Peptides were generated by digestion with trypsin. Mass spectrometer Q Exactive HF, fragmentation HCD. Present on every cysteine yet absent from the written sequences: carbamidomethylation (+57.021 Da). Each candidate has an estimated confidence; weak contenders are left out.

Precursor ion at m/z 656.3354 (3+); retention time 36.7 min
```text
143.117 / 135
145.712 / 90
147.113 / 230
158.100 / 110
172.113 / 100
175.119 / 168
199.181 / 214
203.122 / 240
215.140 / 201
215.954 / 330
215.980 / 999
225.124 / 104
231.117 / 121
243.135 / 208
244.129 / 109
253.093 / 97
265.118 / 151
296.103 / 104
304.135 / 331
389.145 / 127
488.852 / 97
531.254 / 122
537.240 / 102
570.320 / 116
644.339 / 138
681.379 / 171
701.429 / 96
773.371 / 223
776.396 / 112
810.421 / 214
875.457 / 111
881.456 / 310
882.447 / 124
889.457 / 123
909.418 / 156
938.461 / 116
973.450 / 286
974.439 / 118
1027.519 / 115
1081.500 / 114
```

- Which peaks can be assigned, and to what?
  175.119  y1
531.254  b5
644.339  b6
681.379  y5
773.371  b7
810.421  y6
881.456  y7
973.450  b9

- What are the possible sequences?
  GRTSELEAELAEQQHLR
How sure: 0.99
Competing matches: none

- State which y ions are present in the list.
  y1, y5, y6 and y7.

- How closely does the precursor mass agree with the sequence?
  The theoretical m/z is 656.3362, which gives an error of -1.2 ppm.

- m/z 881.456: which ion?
  The ion at m/z 881.456 is y7, corresponding to the last 7 residues (AEQQHLR), charge 1+.

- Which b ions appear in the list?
  b5, b6, b7 and b9.